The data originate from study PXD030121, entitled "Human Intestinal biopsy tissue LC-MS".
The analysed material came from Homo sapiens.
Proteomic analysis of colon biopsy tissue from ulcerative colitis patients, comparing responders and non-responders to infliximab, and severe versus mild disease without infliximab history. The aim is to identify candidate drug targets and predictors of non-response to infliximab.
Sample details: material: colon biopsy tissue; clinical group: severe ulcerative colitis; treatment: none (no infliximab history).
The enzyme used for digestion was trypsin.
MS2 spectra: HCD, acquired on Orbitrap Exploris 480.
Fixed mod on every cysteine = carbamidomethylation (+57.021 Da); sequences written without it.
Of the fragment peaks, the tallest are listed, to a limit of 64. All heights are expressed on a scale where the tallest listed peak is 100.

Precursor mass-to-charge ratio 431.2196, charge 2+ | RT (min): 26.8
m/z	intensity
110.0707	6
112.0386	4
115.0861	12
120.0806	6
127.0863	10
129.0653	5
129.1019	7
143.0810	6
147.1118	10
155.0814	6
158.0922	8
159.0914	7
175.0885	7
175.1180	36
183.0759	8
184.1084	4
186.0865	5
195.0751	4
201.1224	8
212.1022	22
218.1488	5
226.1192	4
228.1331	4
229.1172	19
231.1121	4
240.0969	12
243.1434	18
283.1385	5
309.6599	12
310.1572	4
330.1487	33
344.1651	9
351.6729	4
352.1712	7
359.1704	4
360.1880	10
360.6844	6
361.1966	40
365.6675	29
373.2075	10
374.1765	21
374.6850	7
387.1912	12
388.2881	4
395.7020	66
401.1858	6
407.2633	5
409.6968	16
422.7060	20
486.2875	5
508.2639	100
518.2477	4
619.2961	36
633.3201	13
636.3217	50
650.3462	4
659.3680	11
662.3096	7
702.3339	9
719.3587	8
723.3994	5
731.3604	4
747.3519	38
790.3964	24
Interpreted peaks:
- 175.1180: y(1)
- 361.1966: y(2)
- 508.2639: y(3)
- 636.3217: y(4)
- 719.3587: y(5)
- 790.3964: y(6)
- 395.7020: y(6)++
- 143.0810: b(2)
- 226.1192: b(3)
- 158.0922: y(1)-NH3
- 619.2961: y(4)-NH3
- 702.3339: y(5)-NH3
- 351.6729: y(5)-NH3++
- 387.1912: y(6)-NH3++
- 115.0861: a(2)
- 422.7060: p-NH3++
- 127.0863: int(AT[Dehydrated]-CO)
- 155.0814: int(AT[Dehydrated])
- 184.1084: int(T[Dehydrated]Q-CO)
- 212.1022: int(T[Dehydrated]Q)
- 283.1385: int(AT[Dehydrated]Q)
- 359.1704: int(T[Dehydrated]QF)
- 120.0806: immonium F
- 159.0914: immonium W
Proposed sequence: AAT[Dehydrated]QFWR
Probability correct: 90%
Calculated mass: 860.4293 Da; Cleavages seen: 6 of 6; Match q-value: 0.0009; Source protein: Protein disulfide-isomerase A4 (PDIA4, P13667); Location: 429-435